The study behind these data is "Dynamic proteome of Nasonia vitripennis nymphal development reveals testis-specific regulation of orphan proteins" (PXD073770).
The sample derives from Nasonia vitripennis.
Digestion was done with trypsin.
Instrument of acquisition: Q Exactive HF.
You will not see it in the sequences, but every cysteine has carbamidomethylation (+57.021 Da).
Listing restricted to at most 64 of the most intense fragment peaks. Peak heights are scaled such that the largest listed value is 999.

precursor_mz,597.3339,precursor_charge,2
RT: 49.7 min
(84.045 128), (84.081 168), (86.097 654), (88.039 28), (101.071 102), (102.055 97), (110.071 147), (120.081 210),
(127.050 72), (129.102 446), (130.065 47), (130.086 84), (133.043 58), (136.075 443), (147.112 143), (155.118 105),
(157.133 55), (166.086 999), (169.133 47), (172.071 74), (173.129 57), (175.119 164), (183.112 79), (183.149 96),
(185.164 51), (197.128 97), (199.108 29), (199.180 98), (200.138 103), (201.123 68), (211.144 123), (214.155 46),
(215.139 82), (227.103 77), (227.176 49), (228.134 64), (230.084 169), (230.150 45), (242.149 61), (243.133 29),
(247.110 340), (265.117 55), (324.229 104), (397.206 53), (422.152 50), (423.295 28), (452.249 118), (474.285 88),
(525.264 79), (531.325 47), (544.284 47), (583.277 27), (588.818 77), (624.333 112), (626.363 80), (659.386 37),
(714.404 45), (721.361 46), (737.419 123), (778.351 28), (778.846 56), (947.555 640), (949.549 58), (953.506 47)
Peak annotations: 147.112 -> y1+, 397.206 -> y3+, 525.264 -> y4+, 624.333 -> y5+, 737.419 -> y6+, 947.555 -> y8+, 474.285 -> y8++, 247.110 -> b2+, 129.102 -> y1-H2O+, 130.086 -> y1-NH3+, 183.112 -> b2-CH4SO+, 588.818 -> prec-NH3++, 324.229 -> int PLI, 423.295 -> int PLIV, 84.045 -> immonium Q-NH3, 84.081 -> immonium K-NH3, 86.097 -> immonium L/I, 101.071 -> immonium Q, 136.075 -> immonium Y
Assignment: VM(+15.99)PLIVQYSK
Confidence: 99%
Mods: oxidation on M2
Precursor error: +0.6 ppm
Backbone bonds with an ion: 6 of 9
Protein match: TATA-binding protein interacting (TIP20) domain-containing protein (A0A7M7G789)
Location: 254-263
Stretches of unproven order: V1-M2, P3-L4, Y8-S9